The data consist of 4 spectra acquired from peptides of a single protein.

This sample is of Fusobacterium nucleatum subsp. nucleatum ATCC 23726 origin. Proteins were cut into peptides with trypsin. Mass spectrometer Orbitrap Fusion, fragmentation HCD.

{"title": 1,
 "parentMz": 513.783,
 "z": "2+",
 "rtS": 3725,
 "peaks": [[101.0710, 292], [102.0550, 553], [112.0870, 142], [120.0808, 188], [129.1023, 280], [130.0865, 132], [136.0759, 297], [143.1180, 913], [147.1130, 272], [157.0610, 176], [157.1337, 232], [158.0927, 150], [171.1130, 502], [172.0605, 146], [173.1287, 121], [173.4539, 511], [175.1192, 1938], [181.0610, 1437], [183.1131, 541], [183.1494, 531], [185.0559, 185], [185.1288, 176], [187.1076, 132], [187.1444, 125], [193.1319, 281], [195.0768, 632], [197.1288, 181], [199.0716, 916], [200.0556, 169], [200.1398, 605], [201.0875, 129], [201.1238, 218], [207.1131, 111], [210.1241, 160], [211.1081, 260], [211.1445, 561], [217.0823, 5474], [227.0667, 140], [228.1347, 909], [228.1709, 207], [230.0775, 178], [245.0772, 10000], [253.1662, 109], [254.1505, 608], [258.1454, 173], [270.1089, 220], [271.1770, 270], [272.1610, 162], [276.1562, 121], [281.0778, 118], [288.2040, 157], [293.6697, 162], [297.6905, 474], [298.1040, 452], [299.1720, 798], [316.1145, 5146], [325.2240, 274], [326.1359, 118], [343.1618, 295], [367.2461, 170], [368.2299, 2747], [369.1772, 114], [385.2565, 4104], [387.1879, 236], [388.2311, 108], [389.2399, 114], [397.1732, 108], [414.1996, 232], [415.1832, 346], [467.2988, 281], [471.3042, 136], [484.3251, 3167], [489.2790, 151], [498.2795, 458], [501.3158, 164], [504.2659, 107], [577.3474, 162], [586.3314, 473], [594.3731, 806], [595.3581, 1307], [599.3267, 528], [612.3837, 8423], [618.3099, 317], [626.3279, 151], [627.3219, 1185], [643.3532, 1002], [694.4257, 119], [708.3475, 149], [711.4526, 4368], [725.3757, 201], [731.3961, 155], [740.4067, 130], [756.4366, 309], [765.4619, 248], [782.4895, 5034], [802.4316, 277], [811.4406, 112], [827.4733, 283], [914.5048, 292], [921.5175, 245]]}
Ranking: {"DEAVQVPLR": "99%"}
Ion assignments: 175.12 [y1], 288.20 [y2], 385.26 [y3], 484.33 [y4], 612.38 [y5], 711.45 [y6], 782.49 [y7], 245.08 [b2], 316.11 [b3], 415.18 [b4], 158.09 [y1-NH3], 271.18 [y2-NH3], 367.25 [y3-H2O], 368.23 [y3-NH3], 467.30 [y4-NH3], 595.36 [y5-NH3], 694.43 [y6-NH3], 765.46 [y7-NH3], 227.07 [b2-H2O], 298.10 [b3-H2O], 397.17 [b4-H2O], 217.08 [a2], 387.19 [a4], 143.12 [internal-AV-CO], 171.11 [internal-AV], 183.15 [internal-PL-CO], 197.13 [internal-VP], 200.14 [internal-VQ-CO], 201.09 [internal-EA], 211.14 [internal-PL], 228.13 [internal-VQ], 299.17 [internal-AVQ], 101.07 [Q immonium], 102.06 [E immonium], 112.09 [R-NH3 immonium]

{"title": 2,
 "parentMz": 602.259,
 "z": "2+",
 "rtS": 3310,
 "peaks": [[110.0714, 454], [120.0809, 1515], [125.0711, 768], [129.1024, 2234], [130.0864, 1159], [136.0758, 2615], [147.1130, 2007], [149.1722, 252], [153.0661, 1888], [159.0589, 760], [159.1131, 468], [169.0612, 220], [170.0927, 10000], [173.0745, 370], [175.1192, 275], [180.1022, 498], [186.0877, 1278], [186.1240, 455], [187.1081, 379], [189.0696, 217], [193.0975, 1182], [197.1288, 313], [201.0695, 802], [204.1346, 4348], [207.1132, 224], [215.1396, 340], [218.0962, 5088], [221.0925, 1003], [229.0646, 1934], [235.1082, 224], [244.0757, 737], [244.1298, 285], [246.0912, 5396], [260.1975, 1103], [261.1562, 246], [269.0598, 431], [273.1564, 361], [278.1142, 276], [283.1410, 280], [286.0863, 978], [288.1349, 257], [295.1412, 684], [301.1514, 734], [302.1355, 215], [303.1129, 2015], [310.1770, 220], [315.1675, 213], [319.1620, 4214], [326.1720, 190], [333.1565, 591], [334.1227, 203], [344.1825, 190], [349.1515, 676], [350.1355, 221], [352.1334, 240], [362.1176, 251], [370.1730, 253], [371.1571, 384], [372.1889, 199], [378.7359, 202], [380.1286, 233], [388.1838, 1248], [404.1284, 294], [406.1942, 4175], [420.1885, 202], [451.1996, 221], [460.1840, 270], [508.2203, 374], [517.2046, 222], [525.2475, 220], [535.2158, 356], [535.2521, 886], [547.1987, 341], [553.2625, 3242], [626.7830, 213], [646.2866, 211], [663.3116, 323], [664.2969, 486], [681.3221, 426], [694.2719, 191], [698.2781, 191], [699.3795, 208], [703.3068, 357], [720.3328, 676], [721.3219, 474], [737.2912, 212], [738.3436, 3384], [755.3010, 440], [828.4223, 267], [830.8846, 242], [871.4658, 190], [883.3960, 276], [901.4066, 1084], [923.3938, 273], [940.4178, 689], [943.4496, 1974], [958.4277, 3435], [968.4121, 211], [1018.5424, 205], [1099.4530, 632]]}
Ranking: {"NMGYGQFSN(+0.98)GK": "99%"}
Ion assignments: 147.11 [y1], 204.13 [y2], 319.16 [y3], 406.19 [y4], 553.26 [y5], 681.32 [y6], 738.34 [y7], 901.41 [y8], 958.43 [y9], 246.09 [b2], 303.11 [b3], 129.10 [y1-H2O], 130.09 [y1-NH3], 186.12 [y2-H2O], 187.11 [y2-NH3], 301.15 [y3-H2O], 302.14 [y3-NH3], 388.18 [y4-H2O], 535.25 [y5-H2O], 663.31 [y6-H2O], 664.30 [y6-NH3], 720.33 [y7-H2O], 721.32 [y7-NH3], 883.40 [y8-H2O], 940.42 [y9-H2O], 229.06 [b2-NH3], 286.09 [b3-NH3], 218.10 [a2], 186.09 [internal-GQ], 189.07 [internal-MG], 193.10 [internal-GY-CO], 207.11 [internal-FS-CO], 221.09 [internal-GY], 235.11 [internal-FS], 278.11 [internal-GYG], 333.16 [internal-GQF], 349.15 [internal-YGQ], 350.14 [internal-FSN(+0.98)], 352.13 [internal-MGY], 420.19 [internal-GQFS], 120.08 [F immonium], 136.08 [Y immonium]

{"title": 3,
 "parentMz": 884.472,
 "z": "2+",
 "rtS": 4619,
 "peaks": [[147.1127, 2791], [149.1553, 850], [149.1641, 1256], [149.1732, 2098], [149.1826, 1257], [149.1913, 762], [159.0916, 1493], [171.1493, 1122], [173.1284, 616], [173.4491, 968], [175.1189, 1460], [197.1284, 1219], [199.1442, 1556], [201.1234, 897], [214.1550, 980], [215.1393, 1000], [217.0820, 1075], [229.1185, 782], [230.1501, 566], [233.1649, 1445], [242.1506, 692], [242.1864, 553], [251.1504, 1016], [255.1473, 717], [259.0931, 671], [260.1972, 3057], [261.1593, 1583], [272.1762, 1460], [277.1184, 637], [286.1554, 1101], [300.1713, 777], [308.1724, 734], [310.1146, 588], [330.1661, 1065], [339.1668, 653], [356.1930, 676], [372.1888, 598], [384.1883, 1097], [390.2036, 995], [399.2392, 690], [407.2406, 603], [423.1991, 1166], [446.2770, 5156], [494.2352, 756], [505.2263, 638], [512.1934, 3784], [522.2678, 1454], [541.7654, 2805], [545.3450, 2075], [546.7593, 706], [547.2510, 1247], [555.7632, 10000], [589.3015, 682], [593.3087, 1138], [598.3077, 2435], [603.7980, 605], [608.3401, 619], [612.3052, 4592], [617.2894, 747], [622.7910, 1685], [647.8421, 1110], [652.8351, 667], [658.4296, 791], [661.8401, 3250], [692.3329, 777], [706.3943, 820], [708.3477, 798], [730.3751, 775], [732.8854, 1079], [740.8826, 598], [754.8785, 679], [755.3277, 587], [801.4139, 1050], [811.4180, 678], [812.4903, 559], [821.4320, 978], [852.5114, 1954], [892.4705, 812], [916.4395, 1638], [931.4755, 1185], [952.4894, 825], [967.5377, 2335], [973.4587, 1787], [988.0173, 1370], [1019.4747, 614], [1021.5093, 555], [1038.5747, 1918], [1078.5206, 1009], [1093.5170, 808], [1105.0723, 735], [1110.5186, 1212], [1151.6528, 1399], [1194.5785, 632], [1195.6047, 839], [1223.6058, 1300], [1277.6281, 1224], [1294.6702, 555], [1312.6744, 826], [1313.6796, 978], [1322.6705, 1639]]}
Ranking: {"KTGNSELAN(+0.98)GHLVWLK": "99%"}
Ion assignments: 147.11 [y1], 260.20 [y2], 446.28 [y3], 545.35 [y4], 658.43 [y5], 852.51 [y7], 967.54 [y8], 1038.57 [y9], 1151.65 [y10], 230.15 [b2], 617.29 [b6], 730.38 [b7], 801.41 [b8], 916.44 [b9], 973.46 [b10], 1110.52 [b11], 555.76 [b11^2], 1223.61 [b12], 612.31 [b12^2], 1322.67 [b13], 661.84 [b13^2], 754.88 [b14^2], 811.42 [b15^2], 242.19 [y2-H2O], 732.89 [y13-NH3^2], 384.19 [b4-NH3], 546.76 [b11-H2O^2], 547.25 [b11-NH3^2], 603.80 [b12-NH3^2], 652.84 [b13-H2O^2], 1195.60 [a12], 1294.67 [a13], 217.08 [internal-SE], 251.15 [internal-HL], 272.18 [internal-WL-CO], 286.16 [internal-VW], 300.17 [internal-WL], 308.17 [internal-GHL], 310.11 [internal-N(+0.98)GH], 330.17 [internal-SEL], 399.24 [internal-LVW], 407.24 [internal-GHLV], 423.20 [internal-N(+0.98)GHL], 159.09 [W immonium]

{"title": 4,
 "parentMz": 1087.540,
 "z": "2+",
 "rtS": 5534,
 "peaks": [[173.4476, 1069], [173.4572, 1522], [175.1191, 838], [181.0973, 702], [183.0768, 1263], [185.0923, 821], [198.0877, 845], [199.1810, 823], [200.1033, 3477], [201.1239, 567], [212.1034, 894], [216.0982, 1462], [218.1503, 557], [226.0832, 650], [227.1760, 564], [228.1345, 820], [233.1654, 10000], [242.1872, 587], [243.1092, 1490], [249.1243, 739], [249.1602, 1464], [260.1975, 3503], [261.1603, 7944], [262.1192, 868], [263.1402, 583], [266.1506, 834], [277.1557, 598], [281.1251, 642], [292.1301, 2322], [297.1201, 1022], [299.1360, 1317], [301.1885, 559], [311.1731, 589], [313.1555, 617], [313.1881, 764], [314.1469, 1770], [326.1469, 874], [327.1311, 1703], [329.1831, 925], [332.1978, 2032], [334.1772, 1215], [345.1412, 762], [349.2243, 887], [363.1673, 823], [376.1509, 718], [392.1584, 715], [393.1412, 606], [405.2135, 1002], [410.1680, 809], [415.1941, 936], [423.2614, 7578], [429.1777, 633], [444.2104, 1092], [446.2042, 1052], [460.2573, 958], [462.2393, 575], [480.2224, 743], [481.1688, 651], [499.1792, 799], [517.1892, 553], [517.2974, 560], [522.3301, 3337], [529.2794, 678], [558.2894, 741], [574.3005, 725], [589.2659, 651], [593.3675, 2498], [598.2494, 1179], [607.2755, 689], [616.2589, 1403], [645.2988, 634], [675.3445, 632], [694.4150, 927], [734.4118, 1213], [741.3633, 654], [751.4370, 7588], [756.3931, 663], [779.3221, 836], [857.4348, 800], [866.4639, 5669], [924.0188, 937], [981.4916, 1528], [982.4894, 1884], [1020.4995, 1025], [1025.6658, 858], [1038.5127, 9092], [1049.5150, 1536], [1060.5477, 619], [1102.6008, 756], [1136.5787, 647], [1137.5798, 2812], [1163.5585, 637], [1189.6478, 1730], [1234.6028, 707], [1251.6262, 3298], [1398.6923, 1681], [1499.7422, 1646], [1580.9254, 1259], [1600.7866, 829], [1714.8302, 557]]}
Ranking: {"FIAQNTTFNVGDN(+0.98)GTAVYLK": "99%"}
Ion assignments: 260.20 [y2], 423.26 [y3], 522.33 [y4], 593.37 [y5], 694.42 [y6], 751.44 [y7], 866.46 [y8], 981.49 [y9], 1038.51 [y10], 1137.58 [y11], 1251.63 [y12], 1398.69 [y13], 1499.74 [y14], 1600.79 [y15], 1714.83 [y16], 261.16 [b2], 332.20 [b3], 460.26 [b4], 574.30 [b5], 675.34 [b6], 1136.58 [b10], 242.19 [y2-H2O], 734.41 [y7-NH3], 1020.50 [y10-H2O], 1234.60 [y12-NH3], 741.36 [y14-H2O^2], 233.17 [a2], 198.09 [internal-NT-H2O], 200.10 [internal-AQ], 216.10 [internal-NT], 243.11 [internal-QN], 249.12 [internal-TF], 249.16 [internal-YL-CO], 262.12 [internal-FN], 263.14 [internal-VY], 277.16 [internal-YL], 313.19 [internal-IAQ], 314.15 [internal-AQN], 329.18 [internal-GTAV], 334.18 [internal-AVY], 345.14 [internal-N(+0.98)GTA], 363.17 [internal-TFN], 415.19 [internal-AQNT], 462.24 [internal-TFNV], 982.49 [y9 13C]

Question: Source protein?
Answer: Outer membrane autotransporter barrel domain protein (HMPREF0397_1639, D5REK4).